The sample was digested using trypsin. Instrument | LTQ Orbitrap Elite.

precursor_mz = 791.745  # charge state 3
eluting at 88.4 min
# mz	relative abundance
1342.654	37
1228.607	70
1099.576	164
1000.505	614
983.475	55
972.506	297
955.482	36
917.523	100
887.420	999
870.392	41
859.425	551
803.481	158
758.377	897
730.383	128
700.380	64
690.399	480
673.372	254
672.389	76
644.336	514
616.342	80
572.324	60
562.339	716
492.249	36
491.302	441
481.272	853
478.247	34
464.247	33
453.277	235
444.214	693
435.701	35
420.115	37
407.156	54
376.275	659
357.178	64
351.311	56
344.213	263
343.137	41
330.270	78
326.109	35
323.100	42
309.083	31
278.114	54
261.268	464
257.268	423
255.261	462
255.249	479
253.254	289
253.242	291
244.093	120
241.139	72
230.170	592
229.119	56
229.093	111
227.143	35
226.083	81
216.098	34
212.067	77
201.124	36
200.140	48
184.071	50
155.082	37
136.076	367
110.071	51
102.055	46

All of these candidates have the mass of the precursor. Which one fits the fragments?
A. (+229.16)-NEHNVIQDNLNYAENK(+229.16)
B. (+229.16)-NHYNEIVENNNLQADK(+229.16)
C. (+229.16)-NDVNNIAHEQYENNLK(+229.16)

B
Matched ions (b and y): 3 for A, 17 for B and 2 for C.

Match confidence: 99%
Annotation: 102.055 imm E, 110.071 imm H, 136.076 imm Y, 201.124 VE-CO internal, 216.098 NE-CO internal, 226.083 NE-H2O internal, 229.093 NN internal, 229.119 VE internal, 230.170 intact tag, 241.139 b2++, 244.093 NE internal, 278.114 YN internal, 343.137 NNN internal, 344.213 b1, 357.178 NEI internal, 376.275 y1, 407.156 YNE internal, 435.701 b5-NH3++, 444.214 b5++, 453.277 a2, 464.247 b2-NH3, 481.272 b2, 491.302 y2, 562.339 y3, 616.342 a3, 644.336 b3, 672.389 y4-H2O, 673.372 y4-NH3, 690.399 y4, 730.383 a4, 758.377 b4, 803.481 y5, 859.425 a5, 870.392 b5-NH3, 887.420 b5, 917.523 y6, 972.506 a6, 983.475 b6-NH3, 1000.505 b6, 1099.576 b7, 1228.607 b8, 1342.654 b9